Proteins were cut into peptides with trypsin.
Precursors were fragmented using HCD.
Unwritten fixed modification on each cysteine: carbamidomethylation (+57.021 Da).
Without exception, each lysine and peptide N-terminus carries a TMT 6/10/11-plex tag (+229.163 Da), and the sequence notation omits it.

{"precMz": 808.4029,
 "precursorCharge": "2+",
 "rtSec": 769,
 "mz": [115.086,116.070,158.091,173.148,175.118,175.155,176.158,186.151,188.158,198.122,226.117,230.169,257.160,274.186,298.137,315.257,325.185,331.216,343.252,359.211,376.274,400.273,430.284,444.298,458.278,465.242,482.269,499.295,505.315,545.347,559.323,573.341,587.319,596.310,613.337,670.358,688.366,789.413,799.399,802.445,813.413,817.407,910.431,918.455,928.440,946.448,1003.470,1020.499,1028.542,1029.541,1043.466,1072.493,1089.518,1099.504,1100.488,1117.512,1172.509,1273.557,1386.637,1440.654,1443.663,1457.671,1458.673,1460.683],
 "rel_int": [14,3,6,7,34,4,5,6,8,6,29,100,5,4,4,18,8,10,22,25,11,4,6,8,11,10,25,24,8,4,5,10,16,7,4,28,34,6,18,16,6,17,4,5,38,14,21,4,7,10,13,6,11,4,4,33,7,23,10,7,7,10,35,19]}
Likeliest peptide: LTEDEEGNPQVR
Posterior probability: 99%
Mods: only the fixed ones | Molecular formula: C64[13C]4H111N18[15N]O26 | Theoretical neutral mass: 1614.8052 Da | Mass error: -8.6 ppm | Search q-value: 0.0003 | Observed mass: 1614.791 Da | Order not shown by the fragments: P9-Q10
Peak annotations: y1-NH3+ 158.091, y1+ 175.118, int PQ-CO 198.122, int PQ 226.117, intact tag 230.169, y2-NH3+ 257.160, y2+ 274.186, a1+ 315.257, int PQV 325.185, b1+ 343.252, b2+ 444.298, y4-NH3+ 482.269, y4+ 499.295, a3+ 545.347, b3+ 573.341, y5-NH3+ 596.310, y5+ 613.337, y6+ 670.358, b4+ 688.366, a5+ 789.413, y7+ 799.399, b5+ 817.407, y8-H2O+ 910.431, a6+ 918.455, y8+ 928.440, b6+ 946.448, b7+ 1003.470, y9+ 1043.466, a8+ 1089.518, b8-H2O+ 1099.504, b8-NH3+ 1100.488, b8+ 1117.512, y10+ 1172.509, y11+ 1273.557